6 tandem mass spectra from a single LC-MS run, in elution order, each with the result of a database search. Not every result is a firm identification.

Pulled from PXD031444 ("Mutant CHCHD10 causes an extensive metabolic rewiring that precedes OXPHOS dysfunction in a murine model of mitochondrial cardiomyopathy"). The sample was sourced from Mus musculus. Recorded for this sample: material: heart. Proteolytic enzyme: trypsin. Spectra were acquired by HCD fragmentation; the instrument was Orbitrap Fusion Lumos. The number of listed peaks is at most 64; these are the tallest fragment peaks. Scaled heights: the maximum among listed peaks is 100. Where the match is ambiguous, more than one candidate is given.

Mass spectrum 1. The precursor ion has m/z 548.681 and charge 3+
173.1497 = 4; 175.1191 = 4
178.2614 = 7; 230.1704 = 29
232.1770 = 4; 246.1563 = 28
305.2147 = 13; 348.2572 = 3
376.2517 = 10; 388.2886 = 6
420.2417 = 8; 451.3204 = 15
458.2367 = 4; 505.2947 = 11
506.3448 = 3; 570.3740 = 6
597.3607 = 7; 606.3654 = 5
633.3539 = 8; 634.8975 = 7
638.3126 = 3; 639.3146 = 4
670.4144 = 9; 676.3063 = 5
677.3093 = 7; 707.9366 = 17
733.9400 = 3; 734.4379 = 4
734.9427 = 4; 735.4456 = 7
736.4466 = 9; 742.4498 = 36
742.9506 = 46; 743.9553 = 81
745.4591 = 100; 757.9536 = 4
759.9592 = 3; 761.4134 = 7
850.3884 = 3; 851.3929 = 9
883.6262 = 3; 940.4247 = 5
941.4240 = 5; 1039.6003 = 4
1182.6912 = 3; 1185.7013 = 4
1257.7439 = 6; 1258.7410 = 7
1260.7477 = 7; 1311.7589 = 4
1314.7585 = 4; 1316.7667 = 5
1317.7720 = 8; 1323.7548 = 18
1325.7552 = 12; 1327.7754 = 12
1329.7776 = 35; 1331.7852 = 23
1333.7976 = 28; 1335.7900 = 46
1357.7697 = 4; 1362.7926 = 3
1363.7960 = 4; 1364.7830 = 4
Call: (tmtpro)-EAQAGK(tmtpro)K(tmtpro)
P(correct): 0.25
Could also be: (tmtpro)-AEQAGK(tmtpro)K(tmtpro), 0.05
The order of two neighbouring residues is in doubt.
Identified fragments (top candidate):
451.32,y1
305.21,whole tag
505.29,b2
633.35,b3
597.36,b6^2+
761.41,b5
570.37,y5^2+
883.63,y2
506.34,y4^2+

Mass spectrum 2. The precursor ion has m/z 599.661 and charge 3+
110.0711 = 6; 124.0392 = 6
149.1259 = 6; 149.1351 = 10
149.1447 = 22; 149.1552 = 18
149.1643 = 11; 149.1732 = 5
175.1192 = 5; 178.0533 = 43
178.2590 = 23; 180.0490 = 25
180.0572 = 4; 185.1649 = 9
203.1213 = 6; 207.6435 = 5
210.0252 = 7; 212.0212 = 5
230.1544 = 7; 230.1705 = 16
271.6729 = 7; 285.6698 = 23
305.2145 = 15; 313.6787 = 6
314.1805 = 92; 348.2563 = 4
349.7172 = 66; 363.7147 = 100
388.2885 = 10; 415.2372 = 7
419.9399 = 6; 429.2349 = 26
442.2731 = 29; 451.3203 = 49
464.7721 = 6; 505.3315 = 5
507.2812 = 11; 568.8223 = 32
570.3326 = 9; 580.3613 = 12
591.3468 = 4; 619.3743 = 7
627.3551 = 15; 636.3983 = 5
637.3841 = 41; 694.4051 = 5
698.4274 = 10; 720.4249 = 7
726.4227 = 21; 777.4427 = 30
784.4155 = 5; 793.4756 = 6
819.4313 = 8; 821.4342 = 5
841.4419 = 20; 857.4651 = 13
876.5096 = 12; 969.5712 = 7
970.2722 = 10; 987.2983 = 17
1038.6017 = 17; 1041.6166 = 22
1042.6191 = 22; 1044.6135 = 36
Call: unknown

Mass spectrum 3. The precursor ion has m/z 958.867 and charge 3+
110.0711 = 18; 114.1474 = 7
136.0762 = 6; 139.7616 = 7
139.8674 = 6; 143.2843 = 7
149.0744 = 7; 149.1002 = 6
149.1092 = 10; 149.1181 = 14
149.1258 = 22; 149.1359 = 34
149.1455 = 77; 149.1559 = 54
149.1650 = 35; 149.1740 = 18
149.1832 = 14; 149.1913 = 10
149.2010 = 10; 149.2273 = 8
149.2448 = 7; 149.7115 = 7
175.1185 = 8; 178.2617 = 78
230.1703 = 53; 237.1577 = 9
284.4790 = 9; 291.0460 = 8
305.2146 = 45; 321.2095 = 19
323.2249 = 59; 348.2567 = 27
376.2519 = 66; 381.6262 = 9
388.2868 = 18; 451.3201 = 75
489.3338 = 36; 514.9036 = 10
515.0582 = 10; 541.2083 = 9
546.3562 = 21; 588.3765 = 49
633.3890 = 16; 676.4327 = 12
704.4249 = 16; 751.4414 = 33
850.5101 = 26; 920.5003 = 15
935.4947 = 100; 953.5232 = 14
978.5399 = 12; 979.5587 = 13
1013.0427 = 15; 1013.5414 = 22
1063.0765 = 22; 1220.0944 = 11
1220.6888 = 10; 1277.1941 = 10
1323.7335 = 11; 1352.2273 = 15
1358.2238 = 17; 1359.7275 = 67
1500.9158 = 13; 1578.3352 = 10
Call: unknown

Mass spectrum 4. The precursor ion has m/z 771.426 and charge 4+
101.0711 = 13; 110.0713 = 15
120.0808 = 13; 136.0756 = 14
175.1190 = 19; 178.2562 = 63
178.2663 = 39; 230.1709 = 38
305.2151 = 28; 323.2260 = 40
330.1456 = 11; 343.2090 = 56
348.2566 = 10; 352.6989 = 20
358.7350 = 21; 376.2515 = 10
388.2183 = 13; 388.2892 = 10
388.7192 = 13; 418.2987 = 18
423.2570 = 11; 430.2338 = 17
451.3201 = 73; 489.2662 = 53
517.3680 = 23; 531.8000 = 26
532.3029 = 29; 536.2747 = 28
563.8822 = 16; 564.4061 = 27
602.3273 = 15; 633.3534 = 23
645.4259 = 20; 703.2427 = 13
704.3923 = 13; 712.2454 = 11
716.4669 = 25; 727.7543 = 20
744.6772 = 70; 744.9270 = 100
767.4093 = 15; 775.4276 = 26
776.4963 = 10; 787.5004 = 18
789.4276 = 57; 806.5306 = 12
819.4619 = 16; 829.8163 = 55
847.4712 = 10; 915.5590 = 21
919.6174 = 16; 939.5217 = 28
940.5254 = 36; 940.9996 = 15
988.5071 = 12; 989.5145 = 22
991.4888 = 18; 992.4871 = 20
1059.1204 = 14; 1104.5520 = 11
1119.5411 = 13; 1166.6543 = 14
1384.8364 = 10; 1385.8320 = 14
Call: no confident match
A peptide near this m/z would explain some peaks: (tmtpro)-AQEAAAEEPPPAVTPAASVSALDLGEQR, 4+, precursor 770.65. Ions: y1 175.12, y5 602.33, b3 633.35, b4 704.39, b5 775.43, y9 988.51, b8 1104.55

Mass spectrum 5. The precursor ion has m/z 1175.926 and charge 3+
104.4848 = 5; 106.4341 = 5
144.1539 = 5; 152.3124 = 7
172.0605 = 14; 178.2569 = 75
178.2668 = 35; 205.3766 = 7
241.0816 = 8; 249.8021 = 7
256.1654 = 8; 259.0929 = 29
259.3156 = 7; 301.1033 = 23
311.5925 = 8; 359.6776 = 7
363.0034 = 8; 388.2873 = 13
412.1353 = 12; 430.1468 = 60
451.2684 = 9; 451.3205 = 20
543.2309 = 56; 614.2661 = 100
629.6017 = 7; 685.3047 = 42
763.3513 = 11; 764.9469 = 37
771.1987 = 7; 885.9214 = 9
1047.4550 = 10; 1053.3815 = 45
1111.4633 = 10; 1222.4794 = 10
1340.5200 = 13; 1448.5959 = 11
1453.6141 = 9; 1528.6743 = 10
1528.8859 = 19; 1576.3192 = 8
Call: not identified

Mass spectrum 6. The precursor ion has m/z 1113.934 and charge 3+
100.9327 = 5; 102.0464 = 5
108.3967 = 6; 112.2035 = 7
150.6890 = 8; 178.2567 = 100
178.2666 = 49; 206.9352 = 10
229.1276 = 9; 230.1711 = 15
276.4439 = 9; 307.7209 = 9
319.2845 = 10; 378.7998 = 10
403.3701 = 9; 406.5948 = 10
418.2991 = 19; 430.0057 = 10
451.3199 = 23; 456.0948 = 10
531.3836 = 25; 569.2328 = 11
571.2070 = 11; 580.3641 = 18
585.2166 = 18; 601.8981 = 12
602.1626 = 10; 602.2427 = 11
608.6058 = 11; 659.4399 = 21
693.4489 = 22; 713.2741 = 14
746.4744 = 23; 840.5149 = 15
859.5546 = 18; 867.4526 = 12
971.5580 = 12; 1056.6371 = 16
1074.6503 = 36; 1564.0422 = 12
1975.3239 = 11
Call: unknown